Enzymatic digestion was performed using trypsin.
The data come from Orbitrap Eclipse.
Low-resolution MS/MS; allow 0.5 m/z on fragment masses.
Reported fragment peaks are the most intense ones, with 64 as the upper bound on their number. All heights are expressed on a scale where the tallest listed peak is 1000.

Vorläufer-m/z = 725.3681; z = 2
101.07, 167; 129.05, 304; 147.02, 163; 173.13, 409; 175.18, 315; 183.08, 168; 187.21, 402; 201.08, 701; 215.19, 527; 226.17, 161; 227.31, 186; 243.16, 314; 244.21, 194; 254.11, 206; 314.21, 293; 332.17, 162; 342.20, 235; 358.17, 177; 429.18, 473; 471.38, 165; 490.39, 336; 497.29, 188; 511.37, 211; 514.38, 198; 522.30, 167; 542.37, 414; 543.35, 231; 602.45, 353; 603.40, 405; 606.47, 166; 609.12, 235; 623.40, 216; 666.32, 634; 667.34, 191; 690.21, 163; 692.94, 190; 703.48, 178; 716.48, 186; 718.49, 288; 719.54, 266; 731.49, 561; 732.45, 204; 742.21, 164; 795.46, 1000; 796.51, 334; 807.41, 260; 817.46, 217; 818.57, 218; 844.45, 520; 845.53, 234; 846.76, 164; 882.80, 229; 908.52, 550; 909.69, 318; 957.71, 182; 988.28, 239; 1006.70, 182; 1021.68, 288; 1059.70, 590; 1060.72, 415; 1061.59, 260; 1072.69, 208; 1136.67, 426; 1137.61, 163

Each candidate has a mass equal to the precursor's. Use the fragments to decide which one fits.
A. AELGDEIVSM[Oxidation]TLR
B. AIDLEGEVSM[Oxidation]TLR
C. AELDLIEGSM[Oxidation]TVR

Answer: C
Matched b and y ion counts: 7 for A, 6 for B and 14 for C.

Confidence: confident, 99%
Peak labels:
| m/z | ion |
|---|---|
| 173.13 | a2 |
| 175.18 | y1 |
| 183.08 | b2-18 |
| 201.08 | b2 |
| 314.21 | b3 |
| 358.17 | y3-17 |
| 429.18 | b4 |
| 511.37 | y9^2 |
| 514.38 | a5 |
| 522.30 | y4 |
| 542.37 | b5 |
| 666.32 | y6 |
| 667.34 | y6 iso1 |
| 690.21 | y12^2 |
| 716.48 | precursor-18^2 |
| 795.46 | y7 |
| 796.51 | y7 iso1 |
| 908.52 | y8 |
| 909.69 | y8 iso1 |
| 1021.68 | y9 |
| 1136.67 | y10 |
| 1137.61 | y10 iso1 |